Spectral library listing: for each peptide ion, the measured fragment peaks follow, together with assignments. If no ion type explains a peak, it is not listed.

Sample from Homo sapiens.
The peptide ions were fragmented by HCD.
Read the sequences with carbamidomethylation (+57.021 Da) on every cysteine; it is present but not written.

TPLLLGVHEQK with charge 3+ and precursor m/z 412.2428
110.071:17 "immonium H"
129.102:38 "y1-H2O"
130.086:11 "y1-NH3"
147.113:21 "y1"
171.112:36 "a2"
183.149:46 "internal PL-CO"
199.108:16 "b2"
199.180:50 "internal LL-CO"
211.143:31 "internal PL"
227.175:28 "internal LL"
258.144:10 "y2-NH3"
271.138:17 "y4^2+"
275.170:8 "y2"
312.189:8 "b3"
324.227:17 "internal PLL"
349.184:12 "y6^2+"
378.560:100 "y10^3+"
386.204:7 "y3-H2O"
404.214:10 "y3"
405.725:30 "y7^2+"
462.267:41 "y8^2+"
518.812:20 "y9^2+"
541.273:26 "y4"
567.338:17 "y10^2+"
640.341:4 "y5"
697.359:62 "y6"
810.442:56 "y7"
923.530:21 "y8"
Match confidence: almost certain, 99%